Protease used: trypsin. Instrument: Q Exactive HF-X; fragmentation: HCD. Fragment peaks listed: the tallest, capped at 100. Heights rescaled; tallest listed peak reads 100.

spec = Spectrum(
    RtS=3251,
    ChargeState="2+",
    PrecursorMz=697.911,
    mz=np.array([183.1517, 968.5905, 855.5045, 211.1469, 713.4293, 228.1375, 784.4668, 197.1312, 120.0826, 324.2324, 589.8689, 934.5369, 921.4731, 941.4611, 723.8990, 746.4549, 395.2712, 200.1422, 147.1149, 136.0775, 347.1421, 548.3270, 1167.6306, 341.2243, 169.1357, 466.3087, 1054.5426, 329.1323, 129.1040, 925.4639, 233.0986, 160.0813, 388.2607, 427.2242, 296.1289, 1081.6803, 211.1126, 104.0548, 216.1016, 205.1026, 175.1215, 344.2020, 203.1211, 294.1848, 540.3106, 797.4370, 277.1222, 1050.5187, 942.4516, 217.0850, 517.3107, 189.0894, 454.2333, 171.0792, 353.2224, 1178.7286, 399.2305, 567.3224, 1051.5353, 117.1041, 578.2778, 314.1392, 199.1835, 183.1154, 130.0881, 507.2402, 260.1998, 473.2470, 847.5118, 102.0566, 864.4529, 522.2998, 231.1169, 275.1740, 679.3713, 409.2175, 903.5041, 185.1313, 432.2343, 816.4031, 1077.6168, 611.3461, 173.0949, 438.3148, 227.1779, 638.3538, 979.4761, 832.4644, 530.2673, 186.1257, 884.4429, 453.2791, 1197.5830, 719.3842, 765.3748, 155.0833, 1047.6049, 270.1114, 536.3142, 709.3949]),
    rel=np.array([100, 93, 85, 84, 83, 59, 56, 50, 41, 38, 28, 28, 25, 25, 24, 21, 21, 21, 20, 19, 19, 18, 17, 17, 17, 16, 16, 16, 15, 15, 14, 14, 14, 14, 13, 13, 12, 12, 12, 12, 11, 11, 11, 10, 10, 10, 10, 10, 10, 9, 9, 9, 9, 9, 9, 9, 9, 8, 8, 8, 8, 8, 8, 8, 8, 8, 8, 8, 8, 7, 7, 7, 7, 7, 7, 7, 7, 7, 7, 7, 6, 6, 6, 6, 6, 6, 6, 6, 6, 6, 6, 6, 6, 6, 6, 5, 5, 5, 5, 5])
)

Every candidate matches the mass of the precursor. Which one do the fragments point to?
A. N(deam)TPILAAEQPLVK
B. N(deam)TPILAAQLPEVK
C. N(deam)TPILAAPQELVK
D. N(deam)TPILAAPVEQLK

D: N(deam)TPILAAPVEQLK.

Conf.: 98%
What each peak is:
* 968.5905 = y9
* 855.5045 = y8
* 713.4293 = y6
* 784.4668 = y7
* 324.2324 = internal PIL
* 589.8689 = y11(2+)
* 395.2712 = internal PILA
* 147.1149 = y1
* 466.3087 = internal PILAA
* 129.1040 = y1-H2O
* 388.2607 = y3
* 427.2242 = b4
* 296.1289 = b3-H2O
* 1081.6803 = y10
* 540.3106 = b5
* 217.0850 = b2
* 189.0894 = a2
* 454.2333 = internal PVEQ
* 353.2224 = internal LAAP
* 1178.7286 = y11
* 399.2305 = a4
* 567.3224 = internal PVEQL
* 314.1392 = b3
* 130.0881 = y1-NH3
* 260.1998 = y2
* 102.0566 = imm(E)
* 522.2998 = b5-H2O
* 409.2175 = b4-H2O
* 611.3461 = b6